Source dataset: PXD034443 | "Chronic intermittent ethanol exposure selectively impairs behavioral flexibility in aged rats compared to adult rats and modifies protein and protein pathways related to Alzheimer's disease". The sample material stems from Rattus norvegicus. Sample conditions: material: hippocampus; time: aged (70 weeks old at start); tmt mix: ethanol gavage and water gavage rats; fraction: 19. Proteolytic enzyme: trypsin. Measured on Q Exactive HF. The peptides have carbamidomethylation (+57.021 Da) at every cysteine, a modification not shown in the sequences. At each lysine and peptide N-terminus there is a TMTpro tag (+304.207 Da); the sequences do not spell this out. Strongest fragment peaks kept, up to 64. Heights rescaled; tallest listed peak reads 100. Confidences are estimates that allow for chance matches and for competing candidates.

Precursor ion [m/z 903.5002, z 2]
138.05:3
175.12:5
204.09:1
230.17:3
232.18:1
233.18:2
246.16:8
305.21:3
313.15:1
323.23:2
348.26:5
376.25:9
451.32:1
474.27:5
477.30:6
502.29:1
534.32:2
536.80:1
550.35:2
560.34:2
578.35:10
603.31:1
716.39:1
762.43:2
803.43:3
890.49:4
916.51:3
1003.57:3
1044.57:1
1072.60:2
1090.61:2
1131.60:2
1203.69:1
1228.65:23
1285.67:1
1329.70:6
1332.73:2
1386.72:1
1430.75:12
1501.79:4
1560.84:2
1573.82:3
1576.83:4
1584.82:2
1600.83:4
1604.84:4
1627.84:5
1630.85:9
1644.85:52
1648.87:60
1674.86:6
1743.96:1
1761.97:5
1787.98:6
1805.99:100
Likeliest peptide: ATTPSQLSIEVEAR
Posterior probability: 0.99
Modifications: only the fixed ones | Molecular formula: C71[13C]7H133N19[15N]2O27 | Theoretical neutral mass: 1804.9855 Da | Bond coverage: 12 of 13 | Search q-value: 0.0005 | Neutral mass: 1804.986 Da | Order not fixed by the main ion series: V11-E12
Assignments: y1 175.12, y2 246.16, whole tag 305.21, internal PSQ 313.15, a1 348.26, b1 376.25, y4 474.27, b2 477.30, a3 550.35, b3-H2O 560.34, b3 578.35, y5 603.31, y6 716.39, b5 762.43, y7 803.43, b6 890.49, y8 916.51, b7 1003.57, y9 1044.57, b8-H2O 1072.60, b8 1090.61, y10 1131.60, b9 1203.69, y11 1228.65, y12 1329.70, b10 1332.73, y13 1430.75, b12 1560.84, parent 1805.99